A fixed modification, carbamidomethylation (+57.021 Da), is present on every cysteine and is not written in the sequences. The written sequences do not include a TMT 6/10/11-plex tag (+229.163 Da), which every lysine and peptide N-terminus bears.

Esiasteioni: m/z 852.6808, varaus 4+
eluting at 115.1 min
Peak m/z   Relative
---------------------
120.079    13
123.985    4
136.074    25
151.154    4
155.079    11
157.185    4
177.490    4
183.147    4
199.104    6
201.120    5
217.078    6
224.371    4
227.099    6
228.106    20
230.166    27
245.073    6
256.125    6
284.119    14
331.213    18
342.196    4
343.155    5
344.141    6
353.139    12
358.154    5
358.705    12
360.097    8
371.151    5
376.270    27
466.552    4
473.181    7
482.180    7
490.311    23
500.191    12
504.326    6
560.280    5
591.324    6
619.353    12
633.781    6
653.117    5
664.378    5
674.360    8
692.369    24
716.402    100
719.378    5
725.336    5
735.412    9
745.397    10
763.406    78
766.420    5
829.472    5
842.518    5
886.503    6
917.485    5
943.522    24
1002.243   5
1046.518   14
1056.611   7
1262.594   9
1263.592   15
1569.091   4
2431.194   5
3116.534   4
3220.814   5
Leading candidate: TPYTAPGESEILDLDDELYLGGLPENK - confident, 99%
Modified residues: only the fixed ones
Elemental formula: C147[13C]8H241N31[15N]2O52
Intensity explained: 75%
Cleavages seen: 14 of 26
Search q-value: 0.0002
From protein: Neurexin-1 (Nrxn1, Q9CS84)
Position in protein: 603-629
Precursor neutral mass: 3406.694 Da
Peak assignments: y1 at 376.270, y2 at 490.311, y3 at 619.353, y4 at 716.402, y4++ at 358.705, y6 at 886.503, y7 at 943.522, y8 at 1056.611, b1 at 331.213, b3 at 591.324, b4 at 692.369, b5 at 763.406, b7 at 917.485, b8 at 1046.518, b10 at 1262.594, b4-H2O at 674.360, b5-H2O at 745.397, a4 at 664.378, a5 at 735.412, int. PG at 155.079, int. PE-CO at 199.104, int. ES at 217.078, int. PE at 227.099, int. DE at 245.073, int. PGE at 284.119, int. ILD at 342.196, int. DLD at 344.141, int. DEL at 358.154, int. DDE at 360.097, int. PGES at 371.151, int. LDDE at 473.181, int. PGESE at 500.191, imm Y at 136.074, tag ion at 230.166

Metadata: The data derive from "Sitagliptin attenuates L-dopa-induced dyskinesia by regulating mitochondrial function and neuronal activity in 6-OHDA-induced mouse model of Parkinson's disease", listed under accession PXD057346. Sample from Mus musculus. Conditions of this sample: run type: fraction series; material: striatum; mixed conditions: vehicle + L-dopa and sitagliptin + L-dopa; fraction: fraction 11. The peptides result from digestion with trypsin. Fragment spectra were generated by HCD and measured on Orbitrap Exploris 240.